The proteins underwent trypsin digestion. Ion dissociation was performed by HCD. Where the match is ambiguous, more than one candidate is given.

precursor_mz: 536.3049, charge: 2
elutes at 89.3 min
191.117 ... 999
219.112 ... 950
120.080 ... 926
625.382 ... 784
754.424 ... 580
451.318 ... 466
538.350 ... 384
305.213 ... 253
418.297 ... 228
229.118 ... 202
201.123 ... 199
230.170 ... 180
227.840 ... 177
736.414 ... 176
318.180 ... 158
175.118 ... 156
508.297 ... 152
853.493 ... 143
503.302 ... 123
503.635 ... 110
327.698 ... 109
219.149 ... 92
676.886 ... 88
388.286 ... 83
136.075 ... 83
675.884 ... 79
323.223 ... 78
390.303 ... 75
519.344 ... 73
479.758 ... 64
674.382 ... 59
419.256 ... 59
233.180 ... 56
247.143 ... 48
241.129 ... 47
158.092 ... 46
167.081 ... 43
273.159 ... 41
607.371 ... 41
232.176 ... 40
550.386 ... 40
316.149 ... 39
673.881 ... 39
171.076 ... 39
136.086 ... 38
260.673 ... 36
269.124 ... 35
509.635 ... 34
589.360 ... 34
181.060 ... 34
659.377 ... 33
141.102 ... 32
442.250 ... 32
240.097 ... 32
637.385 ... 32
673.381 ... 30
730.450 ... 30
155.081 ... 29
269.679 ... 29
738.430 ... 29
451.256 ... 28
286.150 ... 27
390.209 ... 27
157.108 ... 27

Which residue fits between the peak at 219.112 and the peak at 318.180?
With a residue mass of 99.068, valine (V) matches the gap of 99.068.

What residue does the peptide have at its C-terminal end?
K (lysine).

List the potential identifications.
AFVESSK(tmtpro)
Confidence: 98%

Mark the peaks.
- 451.318: y1
- 538.350: y2
- 625.382: y3
- 754.424: y4
- 853.493: y5
- 219.112: b2
- 318.180: b3
- 607.371: y3-H2O
- 736.414: y4-H2O
- 191.117: a2
- 201.123: internal VE-CO
- 219.149: internal FV-CO
- 229.118: internal VE
- 247.143: internal FV
- 316.149: internal VES
- 120.080: imm F
- 305.213: cleaved tag

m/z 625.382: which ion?
Identity of m/z 625.382: y3 - the last 3 residues (SSK), charge 1+.